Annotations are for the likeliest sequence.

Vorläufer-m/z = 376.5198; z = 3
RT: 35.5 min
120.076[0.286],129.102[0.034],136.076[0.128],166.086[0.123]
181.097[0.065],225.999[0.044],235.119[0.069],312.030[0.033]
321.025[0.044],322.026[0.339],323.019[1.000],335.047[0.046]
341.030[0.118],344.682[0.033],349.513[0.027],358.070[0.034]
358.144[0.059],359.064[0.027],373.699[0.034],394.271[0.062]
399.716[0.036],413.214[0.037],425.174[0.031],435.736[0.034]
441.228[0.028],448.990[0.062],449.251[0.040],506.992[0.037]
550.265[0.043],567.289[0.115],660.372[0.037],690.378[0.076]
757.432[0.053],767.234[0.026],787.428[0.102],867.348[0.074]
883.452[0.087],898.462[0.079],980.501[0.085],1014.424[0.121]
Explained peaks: y1 at 166.086, y6 2+ at 373.699, y7 at 883.452, y8 at 980.501, b2-CH4SO at 181.097, b8-CH4SO at 898.462
Assignment: M[Oxidation]PHRISSHF (prob. 0.90)
Molecular formula: C49H74N16O13S | Calculated monoisotopic mass: 1126.5342 Da | Error: +3.0 ppm | Share of listed intensity explained: 12% | Protein's organism: Homo sapiens | Neutral mass: 1126.538 Da

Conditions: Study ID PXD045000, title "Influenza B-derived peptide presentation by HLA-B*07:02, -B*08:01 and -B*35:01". Species of origin: Homo sapiens. Sample details: strain: C1R.B*35:01; material: B-lymphoblastoid cells; genotype: transfected with HLA-B*35:01; treatment: uninfected; extract: HLA class I peptides immunopurified with W6/32 antibody; fraction: pool 4. Digestion: none; peptides measured without protease treatment. Acquisition instrument: Q Exactive.